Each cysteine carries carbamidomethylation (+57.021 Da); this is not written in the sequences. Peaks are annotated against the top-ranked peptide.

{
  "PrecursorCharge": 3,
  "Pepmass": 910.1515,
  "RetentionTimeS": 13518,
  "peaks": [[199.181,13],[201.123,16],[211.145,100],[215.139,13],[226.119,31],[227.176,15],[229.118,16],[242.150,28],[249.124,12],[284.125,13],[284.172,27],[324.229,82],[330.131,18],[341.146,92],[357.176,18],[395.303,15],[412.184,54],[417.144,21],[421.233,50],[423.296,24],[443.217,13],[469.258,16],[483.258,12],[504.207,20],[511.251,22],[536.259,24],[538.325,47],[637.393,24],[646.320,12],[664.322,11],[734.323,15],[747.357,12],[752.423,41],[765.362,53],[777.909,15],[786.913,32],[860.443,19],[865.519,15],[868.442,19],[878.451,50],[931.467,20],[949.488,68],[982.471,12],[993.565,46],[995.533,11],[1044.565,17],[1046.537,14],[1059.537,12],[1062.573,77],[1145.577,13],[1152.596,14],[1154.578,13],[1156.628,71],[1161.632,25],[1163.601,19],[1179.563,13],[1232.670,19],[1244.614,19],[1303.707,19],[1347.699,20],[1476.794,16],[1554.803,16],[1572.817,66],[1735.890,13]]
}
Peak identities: y2 at 284.172, y3 at 421.233, y4 at 536.259, y5 at 664.322, y6 at 765.362, y7 at 878.451, y8 at 949.488, y9 at 1062.573, y10 at 1161.632, y11 at 1232.670, y12 at 1347.699, y14 at 1572.817, y14^2 at 786.913, y15 at 1735.890, y15^2 at 868.442, y18^2 at 1046.537, b2 at 211.145, b3 at 324.229, b4 at 423.296, b5 at 538.325, b6 at 637.393, b7 at 752.423, b9 at 993.565, b10 at 1156.628, y6-H2O at 747.357, y7-H2O at 860.443, y9-H2O at 1044.565, y14-H2O at 1554.803, y14-H2O^2 at 777.909, a4 at 395.303, LL-CO internal at 199.181, DL-CO internal at 201.123, LT internal at 215.139, PQ internal at 226.119, LL internal at 227.176, DL internal at 229.118, LQ internal at 242.150, DVD internal at 330.131, PQD internal at 341.146, DLQ internal at 357.176, PQDA internal at 412.184, DVDL internal at 443.217, YPQD internal at 504.207, PQDAV internal at 511.251
Best hit: PLLVDVDLQYPQDAVLALTQN[Deamidated]HHK
Probability correct: 98%
Theoretical neutral mass: 2727.4232 Da; Error: +3.5 ppm; Share of listed intensity explained: 83%; Bonds covered: 19 of 23; Protein match: Inter-alpha-trypsin inhibitor heavy chain H1 (ITIH1, P19827); Position in protein: 478-501; Species: Homo sapiens; Order not fixed by the main ion series: P1-L2, L8-Q9, P11-Q12, H23-K24

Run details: The origin of the sample is Homo sapiens. The sample: material: high-grade serous ovarian tumour tissue; clinical group: high-grade serous ovarian cancer. The protease used was trypsin. Fragmentation used: HCD.